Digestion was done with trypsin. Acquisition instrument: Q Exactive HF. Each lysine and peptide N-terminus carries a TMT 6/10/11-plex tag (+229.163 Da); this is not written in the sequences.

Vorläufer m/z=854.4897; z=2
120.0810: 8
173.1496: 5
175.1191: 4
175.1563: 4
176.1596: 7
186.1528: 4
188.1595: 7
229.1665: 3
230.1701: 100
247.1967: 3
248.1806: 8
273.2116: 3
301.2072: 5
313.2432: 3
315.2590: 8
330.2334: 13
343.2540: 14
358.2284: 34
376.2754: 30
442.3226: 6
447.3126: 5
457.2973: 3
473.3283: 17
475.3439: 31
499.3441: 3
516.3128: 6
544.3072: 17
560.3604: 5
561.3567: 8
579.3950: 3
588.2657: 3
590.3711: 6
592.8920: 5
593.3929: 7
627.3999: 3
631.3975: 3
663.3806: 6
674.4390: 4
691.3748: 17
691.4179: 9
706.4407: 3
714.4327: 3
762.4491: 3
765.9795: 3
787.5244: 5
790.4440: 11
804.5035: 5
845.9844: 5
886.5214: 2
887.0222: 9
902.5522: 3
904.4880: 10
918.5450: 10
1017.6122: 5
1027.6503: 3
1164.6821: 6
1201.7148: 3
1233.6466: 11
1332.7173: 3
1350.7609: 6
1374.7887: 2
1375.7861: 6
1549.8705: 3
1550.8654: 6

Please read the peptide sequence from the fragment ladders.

The 2+ precursor at m/z 854.4897 corresponds to a neutral mass of 1706.965 Da.

y ions in order from the C-terminus, measured from water plus a proton (19.018):
y1 376.2754: +357.2576 = K(+229.16)
y2 475.3439: +99.0685 = V
y3 590.3711: +115.0272 = D
y4 691.4179: +101.0468 = T
y5 804.5035: +113.0856 = L/I
y6 918.5450: +114.0415 = N
y8 1164.6821: +246.1371 = a gap that may be F + V (this step gives no order)
y9 1350.7609: +186.0788 = W
What is left from the last y ion to MH+: 357.21 = Q with the terminal +229.16

b ions, from the N-terminus, starting at a proton (1.007):
b1 358.2284: +357.2211 = Q with the terminal +229.16
b2 544.3072: +186.0788 = W
b3 691.3748: +147.0676 = F
b4 790.4440: +99.0692 = V
b5 904.4880: +114.0440 = N
b 1233.6466: +329.1586 = residues left unassigned
b 1332.7173: +99.0707 = V
From the final b ion to the whole peptide (MH+ minus water): 357.24 = K(+229.16)

QWFVNLTDVK, calculated mass 1706.976 Da, is the peptide that was matched. These steps cannot tell L from I.

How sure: 99%
Peak labels: 376.2754 (y1), 475.3439 (y2), 590.3711 (y3), 691.4179 (y4), 804.5035 (y5), 918.5450 (y6), 1164.6821 (y8), 1350.7609 (y9), 358.2284 (b1), 544.3072 (b2), 691.3748 (b3), 790.4440 (b4), 904.4880 (b5), 1233.6466 (b8), 1332.7173 (b9), 330.2334 (a1), 516.3128 (a2), 663.3806 (a3), 762.4491 (a4), 845.9844 (parent-17(2+)), 120.0810 (imm. F), 230.1701 (cleaved tag)